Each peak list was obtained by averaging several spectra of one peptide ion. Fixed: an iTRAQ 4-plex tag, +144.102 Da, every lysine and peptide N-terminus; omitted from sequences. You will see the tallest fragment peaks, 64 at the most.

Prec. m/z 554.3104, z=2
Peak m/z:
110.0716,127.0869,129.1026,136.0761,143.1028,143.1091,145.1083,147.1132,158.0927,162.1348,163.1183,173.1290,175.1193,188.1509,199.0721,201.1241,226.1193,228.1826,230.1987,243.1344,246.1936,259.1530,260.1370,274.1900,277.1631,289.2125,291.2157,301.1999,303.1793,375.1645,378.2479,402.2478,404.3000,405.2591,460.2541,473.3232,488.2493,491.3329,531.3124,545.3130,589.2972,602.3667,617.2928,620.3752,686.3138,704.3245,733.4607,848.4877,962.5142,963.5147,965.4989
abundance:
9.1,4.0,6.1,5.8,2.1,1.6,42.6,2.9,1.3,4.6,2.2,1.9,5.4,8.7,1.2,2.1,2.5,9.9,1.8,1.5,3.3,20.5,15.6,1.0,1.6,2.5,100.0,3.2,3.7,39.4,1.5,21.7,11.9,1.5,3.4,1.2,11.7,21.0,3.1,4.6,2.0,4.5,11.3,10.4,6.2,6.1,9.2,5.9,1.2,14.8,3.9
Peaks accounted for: 291.2157 y1, 145.1083 whole tag, 375.1645 b2, 491.3329 y3, 260.1370 b1, 404.3000 y2, 488.2493 b3, 617.2928 b4, 620.3752 y4, 733.4607 y5, 686.3138 b5-H2O, 704.3245 b5, 848.4877 y6, 545.3130 parent-H2O²⁺, 602.3667 y4-H2O, 460.2541 a3, 201.1241 int. SI, 589.2972 a4, 173.1290 int. SI-CO, 243.1344 int. LE, 473.3232 y3-H2O, 274.1900 y1-NH3
Hits:
#1 DDLESIK (prob. 99%)
Bond coverage: 6 of 6
Protein: Merozoite surface protein 1 (MSP1, Q8I0U8)
Protein positions: 1457-1463
Species: Plasmodium falciparum

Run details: The sample originates from Plasmodium falciparum. Tandem mass spectra were obtained by HCD.